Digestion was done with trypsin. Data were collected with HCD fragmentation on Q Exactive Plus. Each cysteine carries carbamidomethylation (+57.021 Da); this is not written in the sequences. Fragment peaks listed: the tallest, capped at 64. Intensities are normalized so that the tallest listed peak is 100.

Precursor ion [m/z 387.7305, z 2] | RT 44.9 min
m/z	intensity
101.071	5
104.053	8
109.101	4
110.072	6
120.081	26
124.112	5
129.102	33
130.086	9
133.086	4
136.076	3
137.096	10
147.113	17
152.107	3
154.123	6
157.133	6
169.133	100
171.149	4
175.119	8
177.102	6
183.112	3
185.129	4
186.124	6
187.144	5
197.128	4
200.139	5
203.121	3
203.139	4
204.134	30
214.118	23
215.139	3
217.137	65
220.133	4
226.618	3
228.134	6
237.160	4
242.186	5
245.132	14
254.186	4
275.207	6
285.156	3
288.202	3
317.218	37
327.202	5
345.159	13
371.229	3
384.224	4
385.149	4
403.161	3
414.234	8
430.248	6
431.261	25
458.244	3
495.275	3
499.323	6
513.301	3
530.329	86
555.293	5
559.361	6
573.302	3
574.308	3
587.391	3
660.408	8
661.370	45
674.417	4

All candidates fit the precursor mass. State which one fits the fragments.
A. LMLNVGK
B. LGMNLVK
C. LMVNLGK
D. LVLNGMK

C

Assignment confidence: 0.99
Peaks accounted for: [(104.053, "M immonium"), (129.102, "y1-H2O"), (130.086, "y1-NH3"), (147.113, "y1"), (186.124, "y2-H2O"), (200.139, "internal NL-CO"), (204.134, "y2"), (214.118, "internal VN"), (217.137, "a2"), (228.134, "internal NL"), (245.132, "b2"), (285.156, "internal NLG"), (317.218, "y3"), (327.202, "internal VNL"), (345.159, "internal MVN"), (384.224, "internal VNLG"), (414.234, "y4-NH3"), (430.248, "a4"), (431.261, "y4"), (458.244, "b4"), (513.301, "y5-NH3"), (530.329, "y5"), (661.370, "y6")]